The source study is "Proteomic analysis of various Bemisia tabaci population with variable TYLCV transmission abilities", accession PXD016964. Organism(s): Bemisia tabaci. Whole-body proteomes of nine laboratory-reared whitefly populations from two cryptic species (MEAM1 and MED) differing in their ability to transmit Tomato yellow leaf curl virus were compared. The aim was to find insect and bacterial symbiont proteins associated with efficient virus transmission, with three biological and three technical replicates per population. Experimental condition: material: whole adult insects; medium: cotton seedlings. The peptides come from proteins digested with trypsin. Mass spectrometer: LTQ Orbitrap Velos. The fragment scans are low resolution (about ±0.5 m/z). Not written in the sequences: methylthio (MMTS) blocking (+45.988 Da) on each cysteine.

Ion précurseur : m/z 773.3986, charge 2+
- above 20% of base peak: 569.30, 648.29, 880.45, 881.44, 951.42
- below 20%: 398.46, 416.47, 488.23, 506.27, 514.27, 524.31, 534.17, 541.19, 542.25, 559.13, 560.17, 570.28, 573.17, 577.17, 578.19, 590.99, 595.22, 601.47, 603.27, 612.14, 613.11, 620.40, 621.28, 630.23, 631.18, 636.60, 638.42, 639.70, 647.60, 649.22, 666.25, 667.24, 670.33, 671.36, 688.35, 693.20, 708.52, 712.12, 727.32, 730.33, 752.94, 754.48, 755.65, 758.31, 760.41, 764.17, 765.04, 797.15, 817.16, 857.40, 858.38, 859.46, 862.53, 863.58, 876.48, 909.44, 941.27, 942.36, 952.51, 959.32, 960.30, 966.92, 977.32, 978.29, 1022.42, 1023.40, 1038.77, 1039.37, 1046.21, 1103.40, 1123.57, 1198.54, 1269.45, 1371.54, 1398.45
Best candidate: SYN(+0.98)GTAAPLTPPISR, 0.90
Chemical formula: C68H108N18O23 | Calculated monoisotopic mass: 1544.7835 Da | Share of listed intensity explained: 75% | Bond coverage: 7 of 14 | From protein: PDZ and LIM domain protein Zasp (BEMITA_LOCUS6329, A0A9P0CF36) | Residues: 421-435 | Protein's organism: Bemisia tabaci
Explained peaks: y5 = 569.30; y6 +T = 670.33; y8 +PL = 880.45; y9 +A = 951.42; y10 +A = 1022.42; y12++ +GT = 590.99; y13++ +N(+0.98) = 648.29; b6 = 595.22; b7 +A = 666.25; b9 +PL = 876.48; b10 +T = 977.32; b6-H2O = 577.17; b9-H2O = 858.38; b10-H2O = 959.32; precursor-H2O++ = 764.17; y5 isotope = 570.28; b7 isotope = 667.24; y6 isotope = 671.36; b9-H2O isotope = 859.46; y8 isotope = 881.44; y9 isotope = 952.51; b10 isotope = 978.29; y10 isotope = 1023.40